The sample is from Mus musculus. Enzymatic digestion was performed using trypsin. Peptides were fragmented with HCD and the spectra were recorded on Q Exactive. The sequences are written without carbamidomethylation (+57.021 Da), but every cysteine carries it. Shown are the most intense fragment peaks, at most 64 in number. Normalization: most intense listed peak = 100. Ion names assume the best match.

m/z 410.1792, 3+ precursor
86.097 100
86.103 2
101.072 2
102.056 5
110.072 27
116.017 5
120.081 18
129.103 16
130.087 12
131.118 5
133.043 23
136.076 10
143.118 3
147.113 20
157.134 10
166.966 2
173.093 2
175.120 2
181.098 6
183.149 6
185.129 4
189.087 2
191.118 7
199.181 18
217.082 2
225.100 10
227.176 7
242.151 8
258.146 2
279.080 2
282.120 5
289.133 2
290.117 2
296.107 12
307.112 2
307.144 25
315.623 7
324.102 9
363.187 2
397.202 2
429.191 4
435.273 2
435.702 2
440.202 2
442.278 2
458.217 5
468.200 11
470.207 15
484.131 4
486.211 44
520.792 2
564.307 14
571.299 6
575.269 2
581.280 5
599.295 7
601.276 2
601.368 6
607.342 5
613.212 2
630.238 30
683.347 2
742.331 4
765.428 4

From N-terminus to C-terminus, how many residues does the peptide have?
Residue count: 10.

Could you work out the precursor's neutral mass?
Mass (neutral) 1227.516 Da, computed as (m/z − 1.00728) × 3.

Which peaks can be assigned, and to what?
147.113 [y(1) +K], 307.144 [y(2) +C], 470.207 [y(3) +Y], 630.238 [y(4) +C], 315.623 [y(4)²⁺], 225.100 [b(2) +HS], 282.120 [b(3) +G], 429.191 [b(4) +F], 486.211 [b(5) +G], 599.295 [b(6) +L], 129.103 [y(1)-H2O], 130.087 [y(1)-NH3], 289.133 [y(2)-H2O], 290.117 [y(2)-NH3], 613.212 [y(4)-NH3], 307.112 [y(4)-NH3²⁺], 468.200 [b(5)-H2O], 581.280 [b(6)-H2O], 458.217 [a(5)], 571.299 [a(6)], 296.107 [internal CY-CO], 324.102 [internal CY], 484.131 [internal CYC], 86.097 [Imm-L/I], 110.072 [Imm-H], 120.081 [Imm-F], 133.043 [Imm-C(cam)], 136.076 [Imm-Y]

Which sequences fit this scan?
#1 HSGFGLCYCK, 99%

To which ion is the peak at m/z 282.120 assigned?
mz=282.120; ion=b(3); description=the first 3 residues (HSG), charge 1+

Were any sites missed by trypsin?
No.

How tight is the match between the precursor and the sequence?
Calculated m/z 410.1794 implies an error of -0.6 ppm.

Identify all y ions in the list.
y1, y2, y3 and y4.